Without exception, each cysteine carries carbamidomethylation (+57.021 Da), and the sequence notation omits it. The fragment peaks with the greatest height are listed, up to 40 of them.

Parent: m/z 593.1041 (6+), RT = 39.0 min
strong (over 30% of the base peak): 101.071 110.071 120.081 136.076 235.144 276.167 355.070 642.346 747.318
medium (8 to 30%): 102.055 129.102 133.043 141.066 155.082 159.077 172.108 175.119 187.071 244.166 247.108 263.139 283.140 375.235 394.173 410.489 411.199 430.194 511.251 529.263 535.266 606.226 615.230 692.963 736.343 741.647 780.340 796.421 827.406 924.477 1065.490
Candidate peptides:
  ADDKVLPGQQYVYVLHANEPSPGEGDSNCVTR with a calcium ion in place of two protons (+37.947 Da); the site is not settled (toss-up, 40%)
Observed mass: 3552.581 Da
What each peak is: y1 at 175.119 | y2 at 276.167 | y3 at 375.235 | y4 at 535.266 | y6 at 736.343 | y11++ at 615.230 | y19+++ at 692.963 | y20+++ at 747.318 | y21+++ at 780.340 | b2 at 187.071 | b4 at 430.194 | b5 at 529.263 | b6 at 642.346 | b8 at 796.421 | b9 at 924.477 | y11-H2O++ at 606.226 | b5-H2O at 511.251 | a2 at 159.077 | int PG at 155.082 | int YV-CO at 235.144 | int YV at 263.139 | int PGQ at 283.140 | int PGQQ at 411.199 | immonium Q at 101.071 | immonium E at 102.055 | immonium H at 110.071 | immonium C(cam) at 133.043 | immonium Y at 136.076

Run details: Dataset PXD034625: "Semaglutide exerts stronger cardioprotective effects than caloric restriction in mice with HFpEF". Species sampled: Mus musculus. Aged female mice were fed a high-fat diet with angiotensin II infusion to model HFpEF, then treated with semaglutide, vehicle or pair feeding, and compared with chow controls. Left ventricle and plasma proteomes were measured. Sample details: material: blood plasma. Enzyme: trypsin. Fragmentation was done with HCD.